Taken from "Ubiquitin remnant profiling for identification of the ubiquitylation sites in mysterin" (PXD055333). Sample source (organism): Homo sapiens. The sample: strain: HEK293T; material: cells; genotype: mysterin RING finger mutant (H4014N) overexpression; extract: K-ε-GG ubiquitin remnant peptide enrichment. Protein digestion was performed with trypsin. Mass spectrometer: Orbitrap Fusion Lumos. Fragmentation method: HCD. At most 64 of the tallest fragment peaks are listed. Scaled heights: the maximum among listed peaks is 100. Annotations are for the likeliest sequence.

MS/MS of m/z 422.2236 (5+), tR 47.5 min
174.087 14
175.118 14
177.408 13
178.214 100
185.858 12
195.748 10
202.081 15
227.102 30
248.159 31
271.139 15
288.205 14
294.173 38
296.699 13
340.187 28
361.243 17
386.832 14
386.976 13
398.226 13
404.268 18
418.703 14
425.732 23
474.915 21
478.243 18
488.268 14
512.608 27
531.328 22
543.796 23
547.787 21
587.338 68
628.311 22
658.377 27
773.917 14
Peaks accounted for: 248.159 is y(2) +TK | 361.243 is y(3) +L | 587.338 is y(5) +PE | 294.173 is y(5)^2+ | 658.377 is y(6) +A | 398.226 is y(7)^2+ +H | 474.915 is y(13)^3+ | 512.608 is y(14)^3+ +I | 202.081 is b(2) +NS | 174.087 is a(2) | 340.187 is int(PEL)
Putative peptide: NSQK[+114.0429]IDRLDGAHAPELTK
Match probability: 90%
Lower-ranked matches: none close
Formula: C88H147N29O31
Bonds covered: 8 of 17
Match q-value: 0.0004
Taxon: Homo sapiens
Precursor neutral mass: 2106.082 Da
Order not shown by the fragments: N1-S2, Q3-K4, D6-A11, P14-E15, T17-K18